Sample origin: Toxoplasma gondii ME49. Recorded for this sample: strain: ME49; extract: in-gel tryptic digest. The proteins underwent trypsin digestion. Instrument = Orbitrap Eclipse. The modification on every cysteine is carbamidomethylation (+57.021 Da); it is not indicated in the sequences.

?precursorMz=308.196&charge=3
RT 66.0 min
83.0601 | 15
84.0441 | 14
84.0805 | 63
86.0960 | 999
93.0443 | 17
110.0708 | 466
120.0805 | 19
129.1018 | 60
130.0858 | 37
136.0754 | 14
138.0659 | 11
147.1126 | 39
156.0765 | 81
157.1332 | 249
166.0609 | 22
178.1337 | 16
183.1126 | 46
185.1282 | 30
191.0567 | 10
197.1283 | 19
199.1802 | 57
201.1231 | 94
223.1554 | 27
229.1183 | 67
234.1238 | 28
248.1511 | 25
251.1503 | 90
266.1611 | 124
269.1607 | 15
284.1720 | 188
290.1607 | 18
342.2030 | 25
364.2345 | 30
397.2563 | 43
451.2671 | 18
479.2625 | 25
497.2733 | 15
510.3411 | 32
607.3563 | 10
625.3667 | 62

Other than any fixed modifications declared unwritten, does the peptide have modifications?
None.

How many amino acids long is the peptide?
Residue count: 8.

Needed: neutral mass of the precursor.
By the relation M = (m/z − 1.00728) × 3, M is 921.566 Da.

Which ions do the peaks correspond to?
y1 +K = 147.1126, y2 +H = 284.1720, y3 +L = 397.2563, y4 +L = 510.3411, y5 +D = 625.3667, b2 +AL = 185.1282, y1-H2O = 129.1018, y1-NH3 = 130.0858, y2-H2O = 266.1611, y5-H2O = 607.3563, a2 = 157.1332, internal-LD-CO = 201.1231, internal-LH-CO = 223.1554, internal-LD = 229.1183, internal-LH = 251.1503, internal-LLD = 342.2030, internal-LLH = 364.2345, internal-DLLH = 479.2625, K-NH3 immonium = 84.0805, L/I immonium = 86.0960, H immonium = 110.0708

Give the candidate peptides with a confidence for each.
ALLDLLHK
ID confidence: 0.99

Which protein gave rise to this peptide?
HEAT repeat-containing protein 1 (TGME49_311030, A0A125YY44), residues 2055 to 2062.

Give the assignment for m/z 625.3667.
m/z 625.3667 is assigned as y5, that is, the last 5 residues (DLLHK), charge 1+.

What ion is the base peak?
The signal at m/z 86.0960 is annotated L/I immonium: the immonium ion of leucine or isoleucine.

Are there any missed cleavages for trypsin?
No.